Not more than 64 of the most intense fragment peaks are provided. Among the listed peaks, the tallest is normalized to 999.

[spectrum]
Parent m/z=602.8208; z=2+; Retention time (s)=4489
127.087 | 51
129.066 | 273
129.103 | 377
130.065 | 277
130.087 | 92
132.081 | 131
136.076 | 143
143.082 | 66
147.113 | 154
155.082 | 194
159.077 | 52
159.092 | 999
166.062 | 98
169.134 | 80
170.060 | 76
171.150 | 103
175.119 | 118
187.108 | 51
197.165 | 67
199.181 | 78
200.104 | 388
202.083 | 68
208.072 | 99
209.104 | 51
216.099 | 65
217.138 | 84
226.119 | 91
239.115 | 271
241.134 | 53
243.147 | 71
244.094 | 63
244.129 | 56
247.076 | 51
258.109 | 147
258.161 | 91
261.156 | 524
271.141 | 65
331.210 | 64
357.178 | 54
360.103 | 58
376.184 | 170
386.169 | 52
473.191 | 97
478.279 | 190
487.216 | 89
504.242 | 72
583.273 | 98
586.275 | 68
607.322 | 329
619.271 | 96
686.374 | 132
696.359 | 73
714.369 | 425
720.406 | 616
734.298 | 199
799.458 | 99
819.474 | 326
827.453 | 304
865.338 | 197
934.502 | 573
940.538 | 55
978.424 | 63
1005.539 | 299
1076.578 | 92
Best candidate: GAAADVIEFGVR
P(correct): 99%
Not ruled out: none found
Modifications: none
Formula: C53H85N15O17
Calculated mass: 1203.6248 Da
Error: +1.9 ppm
Intensity explained: 34%
Measured neutral mass: 1203.627 Da
Peptide ends: one end was not made by the enzyme
Residues the ladder does not order: G1-A2, G10-V11
Peak assignments: 175.119: y(1) +R, 331.210: y(3) +GV, 478.279: y(4) +F, 607.322: y(5) +E, 720.406: y(6) +I, 819.474: y(7) +V, 934.502: y(8) +D, 1005.539: y(9) +A, 1076.578: y(10) +A, 129.066: b(2) +GA, 200.104: b(3) +A, 271.141: b(4) +A, 386.169: b(5) +D, 243.147: a(4), 258.109: internal-AAD, 357.178: internal-AADV

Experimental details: Species: Danio rerio. Protein digestion was performed with trypsin. Ions fragmented via HCD.